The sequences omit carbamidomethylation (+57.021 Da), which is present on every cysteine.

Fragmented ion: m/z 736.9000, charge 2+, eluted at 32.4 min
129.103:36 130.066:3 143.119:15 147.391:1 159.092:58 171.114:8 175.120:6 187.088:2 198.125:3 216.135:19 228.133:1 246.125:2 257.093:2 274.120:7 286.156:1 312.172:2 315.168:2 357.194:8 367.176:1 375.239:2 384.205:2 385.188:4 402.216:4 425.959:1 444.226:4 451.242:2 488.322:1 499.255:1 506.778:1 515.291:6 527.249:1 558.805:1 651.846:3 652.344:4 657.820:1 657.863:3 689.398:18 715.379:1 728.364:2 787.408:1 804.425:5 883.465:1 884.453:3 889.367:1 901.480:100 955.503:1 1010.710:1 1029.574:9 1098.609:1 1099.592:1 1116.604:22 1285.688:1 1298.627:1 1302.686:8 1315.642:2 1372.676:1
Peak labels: 175.120 y1 +R, 375.239 y3 +SL, 488.322 y4 +L, 689.398 y6 +SN, 804.425 y7 +D, 901.480 y8 +P, 451.242 y8(2+), 1029.574 y9 +K, 515.291 y9(2+), 1116.604 y10 +S, 558.805 y10(2+), 1302.686 y11 +W, 651.846 y11(2+), 171.114 b2 +AV, 357.194 b3 +W, 444.226 b4 +S, 883.465 y8-H2O, 884.453 y8-NH3, 506.778 y9-NH3(2+), 652.344 b6-NH3, 143.119 a2, 198.125 internal-SK-H2O, 216.135 internal-SK, 228.133 internal-NL, 246.125 internal-WS-CO, 274.120 internal-WS, 286.156 internal-VW, 315.168 internal-SNL, 384.205 internal-WSK-H2O, 402.216 internal-WSK, 527.249 internal-PDSNL, 159.092 imm W
Best match: AVWSKPDSNLSLR
ID confidence: confident
Competing matches: nothing close
Formula: C65H105N19O20
Share of listed intensity explained: 82%
Bond coverage: 9 of 12
Species: Homo sapiens
Neutral mass: 1471.785 Da
Stretches of unproven order: A1-V2, S8-N9, S11-L12

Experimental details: This one is from Homo sapiens. Sample details: clinical group: histologically normal; time: adult; material: heart; extract: basic reversed-phase peptide fractionation; method: basic reversed-phase fractionation, LTQ Orbitrap Velos; fraction: 25. Ions fragmented via HCD.